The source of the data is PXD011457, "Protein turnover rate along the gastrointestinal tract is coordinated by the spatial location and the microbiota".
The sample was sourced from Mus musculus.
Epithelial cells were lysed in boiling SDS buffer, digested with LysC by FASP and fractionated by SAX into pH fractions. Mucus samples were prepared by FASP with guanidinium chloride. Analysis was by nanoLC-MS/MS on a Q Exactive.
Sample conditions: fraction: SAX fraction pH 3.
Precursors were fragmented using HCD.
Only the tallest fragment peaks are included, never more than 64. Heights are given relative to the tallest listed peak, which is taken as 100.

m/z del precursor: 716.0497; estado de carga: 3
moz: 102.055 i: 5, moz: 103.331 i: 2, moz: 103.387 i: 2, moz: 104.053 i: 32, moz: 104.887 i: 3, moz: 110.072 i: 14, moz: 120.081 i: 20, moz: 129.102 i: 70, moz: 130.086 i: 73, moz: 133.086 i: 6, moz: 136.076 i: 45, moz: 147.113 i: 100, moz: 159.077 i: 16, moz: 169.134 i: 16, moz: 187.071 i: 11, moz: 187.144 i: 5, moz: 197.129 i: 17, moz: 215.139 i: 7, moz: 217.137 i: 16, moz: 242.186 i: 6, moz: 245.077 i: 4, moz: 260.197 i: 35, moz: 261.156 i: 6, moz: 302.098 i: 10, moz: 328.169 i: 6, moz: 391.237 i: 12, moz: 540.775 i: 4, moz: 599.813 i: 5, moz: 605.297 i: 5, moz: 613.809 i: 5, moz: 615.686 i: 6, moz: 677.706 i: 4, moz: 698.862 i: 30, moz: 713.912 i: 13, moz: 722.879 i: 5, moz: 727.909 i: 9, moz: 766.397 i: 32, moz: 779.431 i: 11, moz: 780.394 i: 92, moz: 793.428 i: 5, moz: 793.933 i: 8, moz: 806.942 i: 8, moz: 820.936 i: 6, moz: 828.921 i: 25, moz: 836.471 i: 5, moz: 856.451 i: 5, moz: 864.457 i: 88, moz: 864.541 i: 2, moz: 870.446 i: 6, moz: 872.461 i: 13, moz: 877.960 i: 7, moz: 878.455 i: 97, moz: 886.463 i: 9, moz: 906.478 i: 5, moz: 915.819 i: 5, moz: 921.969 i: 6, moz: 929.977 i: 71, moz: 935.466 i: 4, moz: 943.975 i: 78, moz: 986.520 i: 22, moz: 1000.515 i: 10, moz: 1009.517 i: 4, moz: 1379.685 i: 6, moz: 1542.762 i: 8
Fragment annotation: 147.113 y1+ +K, 260.197 y2+ +I, 391.237 y3+ +M, 615.686 y16+++, 677.706 y18+++ +AD, 187.071 b2+ +DA, 302.098 b3+ +D, 613.809 b11++, 698.862 b13++ +IG, 780.394 b14++ +Y, 828.921 b15++ +P, 878.455 b16++ +V, 943.975 b17++ +M, 1000.515 b18++ +I, 129.102 y1-H2O+, 130.086 y1-NH3+, 242.186 y2-H2O+, 540.775 b10-NH3++, 605.297 b11-NH3++, 1379.685 b13-NH3+, 1542.762 b14-NH3+, 935.466 b17-NH3++, 159.077 a2+, 169.134 internal-PV-CO, 197.129 internal-PV, 245.077 internal-DE, 328.169 internal-PVM, 102.055 imm. E, 104.053 imm. M, 136.076 imm. Y
Best hit: DADEAVRIAREIGYPVMIK (prob. 0.99)
Formula: C94H156N26O29S; Calculated mass: 2145.1252 Da; Precursor error: +1.0 ppm; Explained intensity: 66%; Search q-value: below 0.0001; Taxon: Mus musculus; Observed mass: 2145.127 Da